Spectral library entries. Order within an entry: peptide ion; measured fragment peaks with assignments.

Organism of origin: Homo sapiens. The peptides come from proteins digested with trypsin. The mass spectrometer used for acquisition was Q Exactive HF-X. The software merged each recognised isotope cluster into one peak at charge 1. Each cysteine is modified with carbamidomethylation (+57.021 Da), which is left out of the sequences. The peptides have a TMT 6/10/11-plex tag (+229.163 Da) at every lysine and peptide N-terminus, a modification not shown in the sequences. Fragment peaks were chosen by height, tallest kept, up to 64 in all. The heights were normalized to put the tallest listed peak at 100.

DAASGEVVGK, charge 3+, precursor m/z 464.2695
101.071 [4%] 102.055 [9%](imm. E) 110.072 [27%] 112.087 [4%] 120.081 [10%] 136.076 [7%]
157.098 [7%] 158.093 [5%] 169.134 [9%] 173.150 [8%] 175.119 [16%] 175.157 [4%]
176.160 [5%] 185.093 [4%] 186.153 [5%] 188.160 [5%] 197.129 [6%] 201.124 [5%]
215.127 [4%] 229.167 [4%] 230.171 [100%](intact tag) 232.141 [8%] 248.181 [7%] 273.213 [5%]
301.208 [14%] 313.244 [4%] 339.235 [8%] 345.198 [6%](b1) 358.229 [6%] 367.230 [34%]
372.245 [13%] 376.277 [51%](y1) 386.261 [5%] 388.240 [4%](a2) 389.272 [6%] 416.235 [8%](b2)
433.298 [51%](y2) 446.306 [6%] 473.330 [4%] 480.315 [13%] 487.272 [8%](b3) 487.310 [5%]
500.304 [19%] 502.299 [7%] 505.320 [20%] 532.367 [18%](y3) 552.258 [6%] 571.342 [5%]
574.304 [8%](b4) 631.327 [16%](b5) 633.325 [4%] 645.321 [5%] 732.375 [12%](a6) 760.370 [28%](b6)
773.402 [10%] 827.577 [4%] 863.541 [12%] 921.490 [4%] 995.587 [11%] 1094.655 [7%]
1191.708 [11%] 1235.791 [20%] 1278.739 [4%] 1391.911 [6%]
Confidence: confident, 99%

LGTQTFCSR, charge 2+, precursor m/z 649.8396
101.071 [10%](imm. Q) 104.053 [3%] 110.071 [5%] 112.087 [7%](imm. R-NH3) 116.071 [3%] 120.081 [21%](imm. F)
133.043 [12%](imm. C(cam)) 136.076 [3%] 158.093 [10%](y1-NH3) 170.121 [3%] 173.150 [7%] 175.119 [26%](y1)
175.157 [3%] 176.160 [4%] 186.153 [6%] 188.160 [7%] 192.632 [5%] 215.513 [3%]
230.171 [94%](intact tag) 245.125 [7%](y2-NH3) 248.071 [4%] 248.148 [10%] 262.152 [7%](y2) 315.260 [16%](a1)
339.235 [5%] 343.255 [15%](b1) 356.714 [4%] 367.230 [18%] 400.277 [7%](b2) 405.156 [10%](y3-NH3)
422.183 [3%](y3) 473.330 [5%](a3) 495.289 [7%] 501.324 [8%](b3) 552.311 [47%] 569.251 [4%](y4)
601.386 [6%](a4) 606.357 [5%] 623.384 [29%] 629.384 [17%](b4) 670.300 [3%](y5) 686.405 [4%]
702.437 [3%](a5) 712.420 [6%](b5-H2O) 730.432 [22%](b5) 798.414 [6%] 818.506 [6%] 849.506 [5%](a6)
877.501 [7%](b6) 899.406 [4%](y7) 947.549 [9%] 956.427 [20%](y8) 1009.538 [3%] 1069.512 [11%]
1099.531 [7%] 1119.596 [4%] 1123.526 [6%] 1126.534 [9%] 1140.546 [29%] 1143.557 [59%]
1207.666 [4%] 1254.649 [8%] 1280.663 [7%] 1298.675 [100%](precursor)
Confidence: confident, 99%

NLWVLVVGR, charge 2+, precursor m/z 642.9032
101.071 [2%] 102.055 [3%] 103.054 [2%] 110.071 [12%] 112.087 [3%](imm. R-NH3) 120.081 [44%]
136.076 [11%] 158.093 [5%](y1-NH3) 159.092 [5%](imm. W) 173.150 [4%] 175.119 [15%](y1) 175.157 [2%]
176.160 [3%] 185.093 [11%] 185.165 [2%] 186.153 [3%] 188.160 [3%] 213.087 [16%]
213.160 [3%] 215.114 [4%](y2-NH3) 230.171 [56%](intact tag) 232.141 [3%](y2) 237.168 [5%] 248.181 [6%]
286.156 [2%] 300.171 [3%] 314.183 [3%](y3-NH3) 315.260 [10%] 316.219 [3%](a1) 318.210 [2%]
331.209 [2%](y3) 343.255 [22%] 344.214 [14%](b1) 360.156 [2%] 366.124 [2%] 376.277 [19%]
386.261 [2%] 399.240 [3%] 429.303 [4%](a2) 457.298 [8%](b2) 473.330 [100%] 478.324 [3%]
506.319 [26%] 543.363 [3%](y5) 565.301 [2%] 567.301 [3%] 588.357 [3%] 615.304 [9%]
669.383 [28%] 685.411 [9%] 742.447 [14%](b4) 828.511 [5%](y7) 855.532 [9%](b5) 881.463 [16%]
882.466 [31%] 941.596 [3%](y8) 954.600 [3%](b6) 1001.540 [7%] 1029.535 [11%] 1055.641 [3%]
1127.677 [20%] 1130.685 [9%] 1267.777 [3%] 1284.802 [29%](precursor)
Confidence: confident, 99%

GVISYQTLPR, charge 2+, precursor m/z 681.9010
101.071 [8%](imm. Q) 110.072 [25%] 112.087 [7%](imm. R-NH3) 115.087 [5%] 116.071 [2%] 120.081 [6%]
136.076 [22%](imm. Y) 140.082 [7%] 156.124 [2%] 158.093 [7%](y1-NH3) 173.150 [5%] 175.119 [22%](y1)
176.160 [3%] 181.098 [3%] 185.093 [3%] 186.153 [5%] 188.160 [6%] 212.104 [6%]
212.140 [4%] 230.152 [2%] 230.171 [57%](intact tag) 248.182 [5%] 255.146 [31%](y2-NH3) 259.197 [4%](a1)
272.172 [18%](y2) 287.192 [17%](b1) 292.130 [4%](internal YQ) 358.266 [15%](a2) 368.230 [2%](y3-NH3) 376.277 [7%]
385.257 [4%](y3) 386.261 [22%](b2) 462.199 [3%] 471.350 [3%](a3) 486.305 [4%](y4) 499.345 [14%](b3)
568.367 [7%](b4-H2O) 586.378 [22%](b4) 721.447 [4%](a5) 731.430 [7%](b5-H2O) 749.442 [14%](b5) 766.469 [3%]
777.429 [3%](y6) 849.506 [3%](a6) 864.460 [9%](y7) 877.501 [14%](b6) 950.554 [3%](a7) 960.538 [11%](b7-H2O)
977.544 [7%](y8) 978.548 [14%](b7) 1076.612 [3%](y9) 1091.633 [3%](b8) 1133.635 [9%] 1163.651 [3%]
1187.650 [5%] 1190.659 [3%] 1204.670 [28%] 1207.679 [52%] 1300.792 [3%] 1318.772 [5%]
1344.782 [5%] 1362.798 [100%](precursor) 1868.019 [4%] 1887.054 [4%]
Confidence: confident, 99%

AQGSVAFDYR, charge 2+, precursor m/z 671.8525
101.071 [1%](imm. Q) 102.055 [1%] 110.071 [8%] 112.087 [3%](imm. R-NH3) 115.087 [3%] 116.071 [2%]
120.081 [6%](imm. F) 136.076 [13%](imm. Y) 155.126 [2%] 156.124 [2%] 157.109 [2%](y1-H2O) 158.093 [7%](y1-NH3)
158.130 [1%] 158.136 [1%] 173.150 [3%] 175.119 [26%](y1) 175.157 [1%] 176.160 [2%]
186.153 [3%] 188.160 [3%] 206.093 [5%] 226.119 [1%] 230.171 [42%](intact tag) 248.181 [3%]
251.103 [3%] 255.146 [1%] 263.103 [1%](internal FD) 273.213 [9%](a1) 301.208 [12%](b1) 303.146 [1%]
320.172 [1%](y2-H2O) 321.156 [12%](y2-NH3) 334.140 [2%](internal AFD) 338.183 [100%](y2) 355.162 [1%] 358.230 [2%]
376.276 [3%] 401.272 [3%](a2) 429.267 [7%](b2) 436.183 [2%](y3-NH3) 471.314 [2%] 486.288 [4%](b3)
501.286 [1%] 545.326 [3%](a4) 555.311 [2%](b4-H2O) 563.316 [2%] 573.321 [12%](b4) 644.394 [5%]
654.378 [1%](b5-H2O) 743.426 [9%](b6) 846.547 [2%] 890.495 [2%](b7) 914.438 [2%](y8) 959.631 [5%]
1005.523 [17%](b8) 1042.498 [1%](y9) 1068.694 [2%] 1096.690 [3%] 1113.534 [3%] 1168.551 [2%]
1170.553 [1%] 1184.565 [6%] 1186.572 [11%] 1342.696 [13%](precursor)
Confidence: confident, 99%